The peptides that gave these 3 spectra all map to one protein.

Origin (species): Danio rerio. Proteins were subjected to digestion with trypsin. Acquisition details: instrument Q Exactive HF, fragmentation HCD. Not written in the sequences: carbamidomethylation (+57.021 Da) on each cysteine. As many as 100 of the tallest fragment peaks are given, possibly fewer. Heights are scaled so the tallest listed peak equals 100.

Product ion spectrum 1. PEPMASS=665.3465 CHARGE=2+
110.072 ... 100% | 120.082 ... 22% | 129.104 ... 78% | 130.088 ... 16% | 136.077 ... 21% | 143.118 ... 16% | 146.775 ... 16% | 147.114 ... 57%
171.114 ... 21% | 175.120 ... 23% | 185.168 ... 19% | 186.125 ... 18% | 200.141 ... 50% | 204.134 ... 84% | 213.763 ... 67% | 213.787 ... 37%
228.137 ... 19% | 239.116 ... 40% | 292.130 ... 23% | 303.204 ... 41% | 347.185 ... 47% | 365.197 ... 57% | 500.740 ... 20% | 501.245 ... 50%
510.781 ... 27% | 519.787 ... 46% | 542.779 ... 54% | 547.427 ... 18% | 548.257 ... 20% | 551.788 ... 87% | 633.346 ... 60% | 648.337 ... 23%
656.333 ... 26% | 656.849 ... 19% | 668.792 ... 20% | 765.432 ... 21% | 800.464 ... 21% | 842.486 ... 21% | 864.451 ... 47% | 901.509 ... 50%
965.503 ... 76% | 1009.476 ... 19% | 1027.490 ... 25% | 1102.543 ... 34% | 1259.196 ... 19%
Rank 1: NLHTSIVM[+15.9949]DVGK (almost certain)
Peak annotations:
  110.07 imm(H)
  129.10 y1-H2O
  130.09 y1-NH3
  147.11 y1
  186.13 y2-H2O
  200.14 a2
  204.13 y2
  228.14 b2
  239.12 internal HT
  303.20 y3
  347.19 b3-H2O
  365.20 b3
  519.79 y10-CH4SO++
  542.78 y10-H2O++
  551.79 y10++
  633.35 parent-CH4SO++
  648.34 b6-H2O
  656.33 parent-H2O++
  656.85 parent-NH3++
  765.43 b7
  864.45 y8
  901.51 y9-CH4SO
  965.50 y9
  1009.48 b9-H2O
  1027.49 b9
  1102.54 y10

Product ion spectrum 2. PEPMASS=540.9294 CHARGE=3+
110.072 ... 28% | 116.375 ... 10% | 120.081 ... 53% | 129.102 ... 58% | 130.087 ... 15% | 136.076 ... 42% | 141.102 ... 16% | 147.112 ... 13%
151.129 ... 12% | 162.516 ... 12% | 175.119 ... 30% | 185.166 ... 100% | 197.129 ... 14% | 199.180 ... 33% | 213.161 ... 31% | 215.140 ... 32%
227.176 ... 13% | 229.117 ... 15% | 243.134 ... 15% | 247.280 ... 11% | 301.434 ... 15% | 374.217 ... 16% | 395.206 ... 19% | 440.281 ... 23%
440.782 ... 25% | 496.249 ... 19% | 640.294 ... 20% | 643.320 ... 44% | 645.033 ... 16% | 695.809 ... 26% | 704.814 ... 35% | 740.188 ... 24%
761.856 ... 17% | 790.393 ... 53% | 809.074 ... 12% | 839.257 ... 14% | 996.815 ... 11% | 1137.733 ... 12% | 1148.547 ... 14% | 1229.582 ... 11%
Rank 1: VLEMDDKFFTGYR (almost certain)
Peak annotations:
  120.08 imm(F)
  136.08 imm(Y)
  175.12 y1
  185.17 a2
  213.16 b2
  215.14 internal LE-CO
  243.13 internal LE
  395.21 y3
  496.25 y4
  640.29 y10++
  643.32 y5
  695.81 y11-H2O++
  704.81 y11++
  790.39 y6
  1148.55 y9

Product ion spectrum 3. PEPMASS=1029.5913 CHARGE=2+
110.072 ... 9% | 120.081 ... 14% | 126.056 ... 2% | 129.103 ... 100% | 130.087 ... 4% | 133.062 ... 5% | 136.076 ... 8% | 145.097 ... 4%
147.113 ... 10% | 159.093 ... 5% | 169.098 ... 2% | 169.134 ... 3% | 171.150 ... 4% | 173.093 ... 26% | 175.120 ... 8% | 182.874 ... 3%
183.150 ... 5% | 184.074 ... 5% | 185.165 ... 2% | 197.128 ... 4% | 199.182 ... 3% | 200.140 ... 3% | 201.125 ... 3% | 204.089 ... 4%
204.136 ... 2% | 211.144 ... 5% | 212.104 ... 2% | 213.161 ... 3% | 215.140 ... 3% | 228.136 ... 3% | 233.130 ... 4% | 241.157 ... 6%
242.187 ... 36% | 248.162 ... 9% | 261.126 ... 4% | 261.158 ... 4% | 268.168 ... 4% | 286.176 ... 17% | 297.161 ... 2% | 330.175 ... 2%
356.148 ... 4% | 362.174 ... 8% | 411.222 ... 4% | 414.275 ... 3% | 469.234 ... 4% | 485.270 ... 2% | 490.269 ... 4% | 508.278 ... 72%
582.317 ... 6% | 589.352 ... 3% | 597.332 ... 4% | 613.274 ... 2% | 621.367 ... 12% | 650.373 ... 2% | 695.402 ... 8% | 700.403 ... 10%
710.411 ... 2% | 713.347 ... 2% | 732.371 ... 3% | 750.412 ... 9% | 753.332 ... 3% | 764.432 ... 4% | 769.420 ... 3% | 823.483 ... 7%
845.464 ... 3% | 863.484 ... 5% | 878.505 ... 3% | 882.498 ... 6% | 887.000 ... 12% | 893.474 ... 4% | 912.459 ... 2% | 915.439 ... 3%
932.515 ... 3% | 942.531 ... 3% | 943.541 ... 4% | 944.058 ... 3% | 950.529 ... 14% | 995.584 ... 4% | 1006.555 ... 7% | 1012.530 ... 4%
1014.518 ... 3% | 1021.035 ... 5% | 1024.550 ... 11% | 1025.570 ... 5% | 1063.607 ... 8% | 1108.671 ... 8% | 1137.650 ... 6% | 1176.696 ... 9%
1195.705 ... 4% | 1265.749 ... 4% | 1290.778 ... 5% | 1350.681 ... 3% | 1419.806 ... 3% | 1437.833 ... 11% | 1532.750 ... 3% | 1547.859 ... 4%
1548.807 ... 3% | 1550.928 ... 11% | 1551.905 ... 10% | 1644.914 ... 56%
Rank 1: TALKPEEILLSIEIPYTK (almost certain)
Peak annotations:
  129.10 y1-H2O
  130.09 y1-NH3
  136.08 imm(Y)
  145.10 a2
  147.11 y1
  173.09 b2
  183.15 internal IP-CO
  201.13 internal LS
  211.14 internal IP
  233.13 internal PY-CO
  242.19 internal LK
  248.16 y2
  261.13 internal PY
  268.17 b3-H2O
  286.18 b3
  356.15 internal PEE
  362.17 internal PYT
  411.22 y3
  414.28 b4
  469.23 internal PEEI
  490.27 y4-H2O
  508.28 y4
  582.32 internal PEEIL
  589.35 b11-H2O++
  621.37 y5
  695.40 internal PEEILL
  710.41 b13-H2O++
  750.41 y6
  769.42 b7
  845.46 y7-H2O
  863.48 y7
  878.51 y15-NH3++
  882.50 b8
  887.00 y15++
  932.52 y8-H2O
  943.54 y16++
  950.53 y8
  995.58 b9
  1063.61 y9
  1108.67 b10
  1176.70 y10
  1195.71 b11
  1290.78 b12-H2O
  1419.81 b13-H2O
  1437.83 b13
  1547.86 y13
  1550.93 b14
  1644.91 y14

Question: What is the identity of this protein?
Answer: Xanthine dehydrogenase/oxidase (xdh, E7F022).

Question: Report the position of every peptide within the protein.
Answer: VLEMDDKFFTGYR (399-411), TALKPEEILLSIEIPYTK (413-430), NLHTSIVMDVGK (1195-1206).

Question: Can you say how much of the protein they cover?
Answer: Covered: 43 of 1351 residues = 3%.